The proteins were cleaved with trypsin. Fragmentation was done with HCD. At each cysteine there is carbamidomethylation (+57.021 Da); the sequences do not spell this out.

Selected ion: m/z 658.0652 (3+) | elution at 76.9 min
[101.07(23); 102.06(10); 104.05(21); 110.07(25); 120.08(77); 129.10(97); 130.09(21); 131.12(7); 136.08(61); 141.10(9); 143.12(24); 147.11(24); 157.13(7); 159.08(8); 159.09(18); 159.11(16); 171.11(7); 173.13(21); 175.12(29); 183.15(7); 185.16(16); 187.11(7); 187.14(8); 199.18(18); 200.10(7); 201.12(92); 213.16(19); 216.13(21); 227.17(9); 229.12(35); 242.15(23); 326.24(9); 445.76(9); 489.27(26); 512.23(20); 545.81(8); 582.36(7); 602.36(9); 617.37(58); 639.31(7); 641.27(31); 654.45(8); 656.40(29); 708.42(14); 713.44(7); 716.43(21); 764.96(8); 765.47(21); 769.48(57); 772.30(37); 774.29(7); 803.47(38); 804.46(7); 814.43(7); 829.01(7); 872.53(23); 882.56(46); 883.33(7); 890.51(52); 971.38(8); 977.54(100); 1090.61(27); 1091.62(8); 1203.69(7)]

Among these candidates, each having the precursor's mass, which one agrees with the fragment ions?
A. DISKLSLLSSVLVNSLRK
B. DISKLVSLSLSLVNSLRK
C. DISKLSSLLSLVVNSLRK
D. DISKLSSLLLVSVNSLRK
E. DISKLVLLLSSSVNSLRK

DISKLVLLLSSSVNSLRK, candidate E. b and y ions matched: 8 for A, 9 for B, 8 for C, 9 for D and 20 for E.

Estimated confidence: confident, 99%
Peak labels: 129.10 -> y1-H2O, 130.09 -> y1-NH3, 147.11 -> y1, 159.11 -> internal SV-CO, 185.16 -> internal LV-CO, 187.11 -> internal SV, 199.18 -> internal LL-CO, 201.12 -> a2, 213.16 -> internal LV, 216.13 -> internal SK, 227.17 -> internal LL, 229.12 -> b2, 326.24 -> internal LVL, 445.76 -> y8++, 489.27 -> y9++, 545.81 -> y10++, 602.36 -> y11++, 617.37 -> y5, 656.40 -> b6, 708.42 -> y13++, 716.43 -> y6, 764.96 -> y14++, 769.48 -> b7, 803.47 -> y7, 829.01 -> y15++, 872.53 -> y16++, 882.56 -> b8, 890.51 -> y8, 977.54 -> y9, 1090.61 -> y10, 1203.69 -> y11